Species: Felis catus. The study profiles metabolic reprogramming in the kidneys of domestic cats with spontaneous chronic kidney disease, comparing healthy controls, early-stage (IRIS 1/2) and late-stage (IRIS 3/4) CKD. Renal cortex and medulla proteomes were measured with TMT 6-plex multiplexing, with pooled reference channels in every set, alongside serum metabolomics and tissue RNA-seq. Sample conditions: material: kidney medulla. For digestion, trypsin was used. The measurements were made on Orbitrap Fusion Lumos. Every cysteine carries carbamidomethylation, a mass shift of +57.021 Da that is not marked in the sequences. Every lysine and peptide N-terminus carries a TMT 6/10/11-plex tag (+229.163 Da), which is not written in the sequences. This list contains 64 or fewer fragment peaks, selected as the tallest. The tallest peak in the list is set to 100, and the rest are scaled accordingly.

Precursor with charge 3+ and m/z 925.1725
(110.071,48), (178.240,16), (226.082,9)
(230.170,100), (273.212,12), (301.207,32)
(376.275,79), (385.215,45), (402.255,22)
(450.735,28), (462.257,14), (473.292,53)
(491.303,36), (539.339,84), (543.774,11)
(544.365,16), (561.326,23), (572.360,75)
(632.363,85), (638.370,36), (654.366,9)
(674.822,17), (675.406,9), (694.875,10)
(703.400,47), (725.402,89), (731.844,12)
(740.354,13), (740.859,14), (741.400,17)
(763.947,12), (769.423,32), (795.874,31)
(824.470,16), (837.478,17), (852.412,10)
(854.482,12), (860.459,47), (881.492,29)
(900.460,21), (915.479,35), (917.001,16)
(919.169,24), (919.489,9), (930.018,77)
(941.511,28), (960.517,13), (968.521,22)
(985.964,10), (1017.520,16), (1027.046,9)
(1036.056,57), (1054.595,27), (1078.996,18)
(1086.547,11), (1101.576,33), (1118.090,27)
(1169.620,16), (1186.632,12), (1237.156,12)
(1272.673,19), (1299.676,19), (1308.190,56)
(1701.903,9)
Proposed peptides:
  ATAVMPDGQFKDISLSDYK - 0.99
Elemental formula: C116[13C]12H204N25[15N]3O37S
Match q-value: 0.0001
From protein: Peroxiredoxin-1 (PRDX1, A0ABI8A017)
Protein positions: 32-50
Organism: Felis catus
Precursor neutral mass: 2772.496 Da
Residues the ladder does not order: P6-D7, G8-Q9
What each peak is:
* 230.170 = intact tag
* 273.212 = a1
* 301.207 = b1
* 376.275 = y1
* 402.255 = b2
* 462.257 = y6-H2O++
* 473.292 = b3
* 539.339 = y2
* 544.365 = a4
* 572.360 = b4
* 654.366 = y3
* 675.406 = a5
* 703.400 = b5
* 741.400 = y4
* 763.947 = y9++
* 837.478 = y10++
* 854.482 = y5
* 860.459 = b12++
* 915.479 = b7
* 917.001 = b13++
* 919.169 = precursor-H2O+++
* 919.489 = precursor-NH3+++
* 930.018 = y12++
* 941.511 = y6
* 960.517 = b14++
* 1027.046 = y14-H2O++
* 1036.056 = y14++
* 1054.595 = y7
* 1101.576 = y15++
* 1118.090 = b17++
* 1169.620 = y8
* 1186.632 = y17++
* 1237.156 = y18++
* 1701.903 = b12-H2O
Further peaks fit a co-eluting peptide: MTVAHMWFDNQIHEADTTENQSGVSFDK [z=4] - y2 491.303, b3 561.326, b4 632.363, y3 638.370, y4 725.402, b5 769.423, y5 824.470, y6 881.492, b6 900.460, y7 968.521, b7 1086.547